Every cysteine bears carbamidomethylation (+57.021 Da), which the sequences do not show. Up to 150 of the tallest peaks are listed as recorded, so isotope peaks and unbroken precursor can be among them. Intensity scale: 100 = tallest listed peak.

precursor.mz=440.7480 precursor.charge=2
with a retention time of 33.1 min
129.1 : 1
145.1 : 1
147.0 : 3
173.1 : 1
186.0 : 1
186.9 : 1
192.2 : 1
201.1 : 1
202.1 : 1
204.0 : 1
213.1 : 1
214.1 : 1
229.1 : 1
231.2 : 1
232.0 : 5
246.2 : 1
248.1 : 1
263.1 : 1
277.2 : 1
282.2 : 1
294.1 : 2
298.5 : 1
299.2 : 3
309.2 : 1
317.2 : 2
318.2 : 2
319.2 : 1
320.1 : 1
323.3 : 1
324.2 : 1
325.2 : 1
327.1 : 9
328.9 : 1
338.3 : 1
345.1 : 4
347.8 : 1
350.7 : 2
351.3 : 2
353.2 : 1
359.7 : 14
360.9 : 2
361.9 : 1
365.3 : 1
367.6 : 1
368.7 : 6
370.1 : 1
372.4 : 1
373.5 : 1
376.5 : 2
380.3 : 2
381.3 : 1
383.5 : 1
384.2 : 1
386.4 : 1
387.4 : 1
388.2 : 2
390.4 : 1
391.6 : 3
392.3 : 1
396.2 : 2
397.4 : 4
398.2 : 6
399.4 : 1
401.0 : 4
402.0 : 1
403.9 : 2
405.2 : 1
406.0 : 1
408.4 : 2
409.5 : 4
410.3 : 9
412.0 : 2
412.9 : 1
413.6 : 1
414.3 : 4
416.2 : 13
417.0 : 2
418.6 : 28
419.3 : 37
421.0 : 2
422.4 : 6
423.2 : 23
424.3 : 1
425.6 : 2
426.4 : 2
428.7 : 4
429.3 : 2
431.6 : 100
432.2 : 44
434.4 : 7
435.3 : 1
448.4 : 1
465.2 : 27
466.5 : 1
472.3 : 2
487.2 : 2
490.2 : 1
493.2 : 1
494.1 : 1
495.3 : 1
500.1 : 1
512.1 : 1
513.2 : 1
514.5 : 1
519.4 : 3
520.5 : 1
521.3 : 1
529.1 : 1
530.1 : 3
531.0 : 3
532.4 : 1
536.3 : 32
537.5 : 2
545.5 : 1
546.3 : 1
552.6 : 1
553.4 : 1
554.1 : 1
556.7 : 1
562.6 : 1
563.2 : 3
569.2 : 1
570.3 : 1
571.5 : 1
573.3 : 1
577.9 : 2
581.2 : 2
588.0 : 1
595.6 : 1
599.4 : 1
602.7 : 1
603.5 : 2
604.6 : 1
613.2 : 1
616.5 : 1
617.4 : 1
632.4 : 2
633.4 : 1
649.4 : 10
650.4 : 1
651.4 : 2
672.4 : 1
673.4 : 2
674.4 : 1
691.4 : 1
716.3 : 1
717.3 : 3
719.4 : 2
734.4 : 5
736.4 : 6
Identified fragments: 147.0 y1, 318.2 y2, 465.2 y3, 536.3 y4, 649.4 y5, 736.4 y6, 368.7 y6++, 232.0 b3, 345.1 b4, 416.2 b5, 563.2 b6, 734.4 b7, 359.7 y6-H2O++, 327.1 b4-H2O, 398.2 b5-H2O, 717.3 b7-NH3, 431.6 prec-H2O++, 417.0 b5 iso1, 537.5 y4 iso1, 650.4 y5 iso1
Proposed sequence: SGSLAFK[Carbamyl]K (prob. 90%)
Mods: carbamylation on K7
Theoretical neutral mass: 879.4814 Da
Mass error: +0.0 ppm
Bonds covered: 6 of 7
Source protein: Chaperone protein HtpG (htpG, P46208)
Order not shown by the fragments: S1-G2

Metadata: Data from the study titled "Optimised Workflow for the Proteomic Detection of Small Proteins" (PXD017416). The sample material stems from Bacillus subtilis subsp. subtilis str. 168. Sample conditions: strain: 168 trp+; material: cells; extract: Lys-C digest; method: LTQ Orbitrap Elite, CID. These are CID spectra. Low-resolution MS/MS; allow 0.5 m/z on fragment masses.